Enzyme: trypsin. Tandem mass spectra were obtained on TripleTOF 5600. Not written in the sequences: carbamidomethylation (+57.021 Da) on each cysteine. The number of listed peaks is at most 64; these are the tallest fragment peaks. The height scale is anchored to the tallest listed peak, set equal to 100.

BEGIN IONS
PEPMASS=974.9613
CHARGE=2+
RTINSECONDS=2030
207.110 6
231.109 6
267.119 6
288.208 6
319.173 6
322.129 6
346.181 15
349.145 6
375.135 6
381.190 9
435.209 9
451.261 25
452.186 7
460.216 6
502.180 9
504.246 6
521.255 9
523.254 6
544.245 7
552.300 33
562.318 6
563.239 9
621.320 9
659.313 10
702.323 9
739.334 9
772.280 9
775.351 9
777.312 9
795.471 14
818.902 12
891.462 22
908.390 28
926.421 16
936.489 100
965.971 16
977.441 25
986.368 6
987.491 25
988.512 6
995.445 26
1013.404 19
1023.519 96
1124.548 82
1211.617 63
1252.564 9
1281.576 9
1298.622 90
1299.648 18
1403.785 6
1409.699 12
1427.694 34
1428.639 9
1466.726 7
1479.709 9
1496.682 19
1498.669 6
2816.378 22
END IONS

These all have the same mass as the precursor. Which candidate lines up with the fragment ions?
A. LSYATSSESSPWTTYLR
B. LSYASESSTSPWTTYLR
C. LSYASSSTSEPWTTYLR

Option B: LSYASESSTSPWTTYLR. b and y ions matched in the spectrum: 9 for A, 13 for B and 8 for C.

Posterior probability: 99%
Assigned peaks: 288.208 y2 | 346.181 b3-H2O | 435.209 b4 | 451.261 y3 | 504.246 b5-H2O | 552.300 y4 | 908.390 b9-H2O | 926.421 b9 | 936.489 y7 | 965.971 p-H2O^2 | 995.445 b10-H2O | 1013.404 b10 | 1023.519 y8 | 1124.548 y9 | 1211.617 y10 | 1281.576 y11-NH3 | 1298.622 y11 | 1409.699 y12-H2O | 1427.694 y12 | 1496.682 y13-H2O | 1498.669 b14